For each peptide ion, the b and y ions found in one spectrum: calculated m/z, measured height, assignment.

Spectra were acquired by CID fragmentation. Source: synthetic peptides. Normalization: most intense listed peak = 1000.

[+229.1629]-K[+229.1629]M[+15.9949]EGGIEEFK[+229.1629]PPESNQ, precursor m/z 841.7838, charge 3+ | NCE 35
> 432.257 / 10 <b3^2>
> 514.782 / 10 <y7^2>
> 545.820 / 20 <b6^2>
> 574.247 / 20 <y5>
> 587.428 / 10 <b1>
> 610.341 / 60 <b7^2>
> 652.838 / 30 <y9^2>
> 671.299 / 600 <y6>
> 674.863 / 90 <b8^2>
> 717.359 / 20 <y10^2>
> 734.464 / 30 <b2>
> 748.397 / 70 <b9^2>
> 802.412 / 20 <y12^2>
> 830.923 / 10 <y13^2>
> 895.444 / 630 <y14^2>
> 927.026 / 1000 <b10^2>
> 975.552 / 40 <b11^2>
> 1028.557 / 60 <y7>
> 1088.600 / 20 <b13^2>
> 1090.633 / 20 <b6>
> 1132.116 / 20 <b14^2>
> 1175.626 / 60 <y8>
> 1189.137 / 50 <b15^2>
> 1304.668 / 20 <y9>
> 1433.711 / 10 <y10>

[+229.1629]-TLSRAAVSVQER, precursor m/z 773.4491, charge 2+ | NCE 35
> 304.162 / 33 <y2>
> 331.218 / 133 <b1>
> 415.258 / 67 <b6^2>
> 432.220 / 67 <y3>
> 444.302 / 167 <b2>
> 464.793 / 67 <b7^2>
> 508.309 / 133 <b8^2>
> 531.334 / 167 <b3>
> 551.802 / 67 <y10^2>
> 557.843 / 100 <b9^2>
> 608.344 / 133 <y11^2>
> 618.321 / 167 <y5>
> 621.872 / 533 <b10^2>
> 686.393 / 1000 <b11^2>
> 687.435 / 433 <b4>
> 717.389 / 167 <y6>
> 758.472 / 433 <b5>
> 788.426 / 167 <y7>
> 829.509 / 167 <b6>
> 859.463 / 567 <y8>
> 928.578 / 200 <b7>
> 1015.610 / 100 <b8>
> 1102.596 / 200 <y10>
> 1114.678 / 133 <b9>
> 1215.680 / 33 <y11>
> 1242.737 / 133 <b10>
> 1371.779 / 900 <b11>

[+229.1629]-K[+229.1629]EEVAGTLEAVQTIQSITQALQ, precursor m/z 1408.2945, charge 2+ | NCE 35
> 560.304 / 20 <y5>
> 587.428 / 80 <b1>
> 673.388 / 10 <y6>
> 716.471 / 70 <b2>
> 760.420 / 10 <y7>
> 793.464 / 180 <b11^2>
> 845.513 / 150 <b3>
> 857.493 / 180 <b12^2>
> 888.479 / 60 <y8>
> 908.017 / 160 <b13^2>
> 944.582 / 180 <b4>
> 964.559 / 110 <b14^2>
> 1001.563 / 20 <y9>
> 1015.619 / 190 <b5>
> 1028.588 / 340 <b15^2>
> 1072.104 / 90 <b16^2>
> 1072.640 / 230 <b6>
> 1102.610 / 50 <y10>
> 1128.646 / 130 <b17^2>
> 1173.688 / 110 <b7>
> 1179.170 / 220 <b18^2>
> 1230.669 / 20 <y11>
> 1243.199 / 470 <b19^2>
> 1278.718 / 1000 <b20^2>
> 1286.772 / 150 <b8>
> 1329.737 / 10 <y12>
> 1335.260 / 550 <b21^2>
> 1415.815 / 150 <b9>
> 1486.852 / 240 <b10>
> 1585.920 / 400 <b11>
> 1713.979 / 200 <b12>
> 1815.026 / 90 <b13>
> 1928.110 / 150 <b14>

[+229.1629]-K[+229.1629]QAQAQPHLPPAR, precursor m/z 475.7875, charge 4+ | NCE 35
> 175.119 / 62 <y1>
> 220.634 / 41 <y4^2>
> 230.806 / 10 <y6^3>
> 246.156 / 21 <y2>
> 294.218 / 21 <b1^2>
> 305.843 / 31 <y8^3>
> 343.209 / 113 <y3>
> 345.706 / 41 <y6^2>
> 358.247 / 31 <b2^2>
> 393.766 / 93 <b3^2>
> 395.888 / 21 <y11^3>
> 438.574 / 52 <y12^3>
> 440.262 / 845 <y4>
> 449.935 / 1000 <b8^3>
> 457.795 / 309 <b4^2>
> 487.629 / 82 <b9^3>
> 493.313 / 93 <b5^2>
> 493.780 / 41 <y9^2>
> 519.980 / 21 <b10^3>
> 552.331 / 124 <b11^3>
> 553.346 / 134 <y5>
> 557.809 / 505 <y10^2>
> 576.010 / 72 <b12^3>
> 587.428 / 21 <b1>
> 593.328 / 21 <y11^2>
> 605.869 / 31 <b7^2>
> 674.398 / 144 <b8^2>
> 690.405 / 21 <y6>
> 730.941 / 31 <b9^2>
> 787.457 / 21 <y7>

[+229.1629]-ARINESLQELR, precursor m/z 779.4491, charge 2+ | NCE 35
> 288.203 / 460 <y2>
> 301.207 / 30 <b1>
> 407.243 / 20 <b5^2>
> 457.308 / 60 <b2>
> 507.301 / 10 <b7^2>
> 545.304 / 20 <y4>
> 570.393 / 30 <b3>
> 571.330 / 150 <b8^2>
> 629.349 / 40 <y10^2>
> 635.851 / 490 <b9^2>
> 658.388 / 40 <y5>
> 684.435 / 130 <b4>
> 692.393 / 230 <b10^2>
> 745.420 / 510 <y6>
> 813.478 / 370 <b5>
> 874.463 / 30 <y7>
> 900.510 / 50 <b6>
> 988.506 / 80 <y8>
> 1013.594 / 60 <b7>
> 1101.590 / 170 <y9>
> 1141.653 / 90 <b8>
> 1257.691 / 10 <y10>
> 1270.695 / 1000 <b9>
> 1383.779 / 360 <b10>

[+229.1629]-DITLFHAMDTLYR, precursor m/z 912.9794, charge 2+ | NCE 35
> 338.182 / 20 <y2>
> 345.197 / 430 <b1>
> 451.266 / 40 <y3>
> 458.281 / 220 <b2>
> 478.774 / 100 <b6^2>
> 503.742 / 30 <y8^2>
> 514.292 / 150 <b7^2>
> 552.314 / 1000 <y4>
> 559.329 / 350 <b3>
> 577.277 / 10 <y9^2>
> 579.813 / 60 <b8^2>
> 637.326 / 190 <b9^2>
> 667.341 / 130 <y5>
> 672.413 / 500 <b4>
> 684.342 / 10 <y11^2>
> 687.850 / 90 <b10^2>
> 740.884 / 90 <y12^2>
> 744.392 / 80 <b11^2>
> 798.381 / 240 <y6>
> 819.481 / 620 <b5>
> 825.924 / 70 <b12^2>
> 869.419 / 450 <y7>
> 956.540 / 290 <b6>
> 1006.477 / 660 <y8>
> 1027.577 / 190 <b7>
> 1153.546 / 640 <y9>
> 1158.618 / 70 <b8>
> 1266.630 / 230 <y10>
> 1273.645 / 750 <b9>
> 1367.678 / 330 <y11>
> 1374.693 / 30 <b10>
> 1480.762 / 230 <y12>
> 1487.777 / 30 <b11>
> 1650.840 / 90 <b12>

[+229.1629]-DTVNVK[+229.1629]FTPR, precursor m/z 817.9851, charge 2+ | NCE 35
> 272.172 / 30 <y2>
> 345.197 / 110 <b1>
> 373.219 / 20 <y3>
> 446.245 / 60 <b2>
> 488.811 / 10 <y6^2>
> 520.288 / 40 <y4>
> 545.313 / 70 <b3>
> 558.345 / 50 <b6^2>
> 595.366 / 30 <y8^2>
> 631.879 / 70 <b7^2>
> 645.890 / 1000 <y9^2>
> 659.356 / 70 <b4>
> 682.403 / 150 <b8^2>
> 730.929 / 70 <b9^2>
> 758.425 / 90 <b5>
> 877.546 / 80 <y5>
> 976.614 / 30 <y6>
> 1090.657 / 110 <y7>
> 1115.682 / 70 <b6>
> 1189.725 / 70 <y8>
> 1262.751 / 40 <b7>
> 1290.773 / 130 <y9>
> 1363.799 / 50 <b8>
> 1460.851 / 20 <b9>

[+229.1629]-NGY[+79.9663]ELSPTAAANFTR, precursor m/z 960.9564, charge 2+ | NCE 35
> 276.167 / 20 <y2>
> 344.213 / 180 <b1>
> 401.235 / 100 <b2>
> 423.235 / 80 <y3>
> 474.749 / 60 <y9^2>
> 518.265 / 10 <y10^2>
> 537.278 / 190 <y4>
> 574.807 / 10 <y11^2>
> 608.315 / 290 <y5>
> 644.264 / 220 <b3>
> 679.352 / 380 <y6>
> 750.389 / 240 <y7>
> 760.843 / 30 <y13^2>
> 773.307 / 430 <b4>
> 789.353 / 50 <y14^2>
> 851.437 / 130 <y8>
> 886.391 / 550 <b5>
> 948.490 / 1000 <y9>
> 973.423 / 130 <b6>
> 1035.522 / 720 <y10>
> 1070.476 / 70 <b7>
> 1148.606 / 420 <y11>
> 1171.523 / 70 <b8>
> 1242.561 / 110 <b9>
> 1277.648 / 170 <y12>
> 1313.598 / 250 <b10>
> 1384.635 / 180 <b11>
> 1498.678 / 100 <b12>
> 1520.678 / 70 <y13>
> 1577.700 / 220 <y14>
> 1645.746 / 70 <b13>
> 1746.794 / 90 <b14>